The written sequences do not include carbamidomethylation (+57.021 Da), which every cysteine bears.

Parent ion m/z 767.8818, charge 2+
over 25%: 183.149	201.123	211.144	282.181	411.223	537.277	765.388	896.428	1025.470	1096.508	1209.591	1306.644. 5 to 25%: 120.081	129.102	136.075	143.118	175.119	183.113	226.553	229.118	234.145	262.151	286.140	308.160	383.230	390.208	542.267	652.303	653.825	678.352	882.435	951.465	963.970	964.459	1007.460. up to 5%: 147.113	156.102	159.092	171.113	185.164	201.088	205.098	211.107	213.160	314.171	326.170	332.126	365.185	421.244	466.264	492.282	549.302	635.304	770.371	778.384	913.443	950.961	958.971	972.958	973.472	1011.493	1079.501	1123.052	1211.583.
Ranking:
1. EVPLAEMLDFQSR 0.99
Molecular formula: C67H107N17O22S | Share of listed intensity explained: 79% | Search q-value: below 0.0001 | Order taken from the database: E1-V2
Fragment assignments:
175.119: y1
262.151: y2
390.208: y3
537.277: y4
652.303: y5
765.388: y6
896.428: y7
1025.470: y8
1096.508: y9
1209.591: y10
1306.644: y11
653.825: y11^2+
229.118: b2
326.170: b3
770.371: b7
1007.460: y8-H2O
211.107: b2-H2O
308.160: b3-H2O
421.244: b4-H2O
492.282: b5-H2O
201.123: a2
183.149: int. PL-CO
201.088: int. AE
211.144: int. PL
282.181: int. PLA
314.171: int. LAE
332.126: int. AEM
411.223: int. PLAE
542.267: int. PLAEM
120.081: Imm-F

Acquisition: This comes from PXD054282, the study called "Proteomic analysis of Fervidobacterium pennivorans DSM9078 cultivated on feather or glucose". Species of origin: Fervidobacterium pennivorans DSM 9078. Recorded for this sample: strain: DSM 9078; genome: CP003260. The proteins underwent trypsin digestion. Note that the instrument was Orbitrap Exploris 480.